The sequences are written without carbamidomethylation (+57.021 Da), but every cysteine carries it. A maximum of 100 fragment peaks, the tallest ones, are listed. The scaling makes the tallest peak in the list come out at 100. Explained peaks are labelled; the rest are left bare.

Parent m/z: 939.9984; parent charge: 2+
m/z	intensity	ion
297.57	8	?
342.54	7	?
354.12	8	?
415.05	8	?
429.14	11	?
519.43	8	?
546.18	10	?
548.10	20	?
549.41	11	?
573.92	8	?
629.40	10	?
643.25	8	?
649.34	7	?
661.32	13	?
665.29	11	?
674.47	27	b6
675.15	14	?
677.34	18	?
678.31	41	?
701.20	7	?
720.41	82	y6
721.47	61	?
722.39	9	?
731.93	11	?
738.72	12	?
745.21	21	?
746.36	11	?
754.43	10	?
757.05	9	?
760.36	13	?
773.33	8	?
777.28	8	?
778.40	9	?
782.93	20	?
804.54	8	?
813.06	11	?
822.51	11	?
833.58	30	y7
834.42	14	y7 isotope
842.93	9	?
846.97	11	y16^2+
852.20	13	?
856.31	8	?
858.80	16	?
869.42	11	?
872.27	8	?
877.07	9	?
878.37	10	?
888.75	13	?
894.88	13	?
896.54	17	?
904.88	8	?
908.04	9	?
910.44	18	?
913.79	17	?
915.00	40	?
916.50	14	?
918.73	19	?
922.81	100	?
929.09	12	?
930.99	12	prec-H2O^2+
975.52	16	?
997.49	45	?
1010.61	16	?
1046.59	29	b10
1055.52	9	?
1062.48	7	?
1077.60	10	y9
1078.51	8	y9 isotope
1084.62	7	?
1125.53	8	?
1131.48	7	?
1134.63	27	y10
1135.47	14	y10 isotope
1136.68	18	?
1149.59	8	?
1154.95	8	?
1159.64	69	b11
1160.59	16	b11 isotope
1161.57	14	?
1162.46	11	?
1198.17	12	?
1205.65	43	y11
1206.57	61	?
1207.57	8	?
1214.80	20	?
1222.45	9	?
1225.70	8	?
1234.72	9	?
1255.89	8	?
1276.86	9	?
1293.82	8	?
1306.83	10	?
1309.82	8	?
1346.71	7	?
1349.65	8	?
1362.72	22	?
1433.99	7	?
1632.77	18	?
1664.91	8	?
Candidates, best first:
* WAM[+15.9949]LGVAGMLIPDFLTK 90%
PTMs: oxidation on M3 | Molecular formula: C88H139N19O22S2 | Protein: Chlorophyll a-b binding protein, chloroplastic (KP509_33G046000, A0A8T2QP77) | Observed mass: 1877.982 Da | Stretches of unproven order: A2-V6, M9-L10, P12-K17

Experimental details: The biological source of the sample is Ceratopteris richardii. The sample: run type: fraction series; material: frond extract; extract: native extract, size exclusion chromatography. Digested with trypsin. Instrument: Orbitrap Fusion. Fragments were measured at unit resolution, so match them within 0.5 m/z.